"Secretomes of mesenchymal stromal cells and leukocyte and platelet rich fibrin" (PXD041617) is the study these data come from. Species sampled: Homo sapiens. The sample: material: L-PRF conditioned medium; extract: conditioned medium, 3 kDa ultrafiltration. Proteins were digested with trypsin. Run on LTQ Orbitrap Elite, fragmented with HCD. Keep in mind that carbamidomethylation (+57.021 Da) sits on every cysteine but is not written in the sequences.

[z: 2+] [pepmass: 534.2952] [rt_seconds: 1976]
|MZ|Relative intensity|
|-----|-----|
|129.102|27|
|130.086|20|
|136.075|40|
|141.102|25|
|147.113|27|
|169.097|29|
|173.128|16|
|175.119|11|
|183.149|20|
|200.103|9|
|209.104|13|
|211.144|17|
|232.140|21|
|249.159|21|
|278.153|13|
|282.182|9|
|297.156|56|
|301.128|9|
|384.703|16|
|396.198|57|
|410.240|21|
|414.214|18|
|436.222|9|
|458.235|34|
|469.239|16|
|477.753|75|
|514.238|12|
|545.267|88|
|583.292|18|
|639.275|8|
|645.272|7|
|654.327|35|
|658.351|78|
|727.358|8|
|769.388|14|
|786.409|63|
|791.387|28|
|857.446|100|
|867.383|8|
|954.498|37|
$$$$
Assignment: IPAQISPEGR (prob. 0.99)
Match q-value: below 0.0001 | Protein: Talin-1 (TLN1, Q9Y490)
Fragment annotation:
y(1) +R: 175.119
y(2) +G: 232.140
y(4) +PE: 458.235
y(5) +S: 545.267
y(6) +I: 658.351
y(7) +Q: 786.409
y(8) +A: 857.446
y(9) +P: 954.498
y(9)^2+: 477.753
b(2) +IP: 211.144
b(3) +A: 282.182
b(4) +Q: 410.240
y(7)-NH3: 769.388
y(7)-H2O^2+: 384.703
y(9)-NH3^2+: 469.239
a(2): 183.149
PA-CO internal: 141.102
PA internal: 169.097
AQ internal: 200.103
PAQ internal: 297.156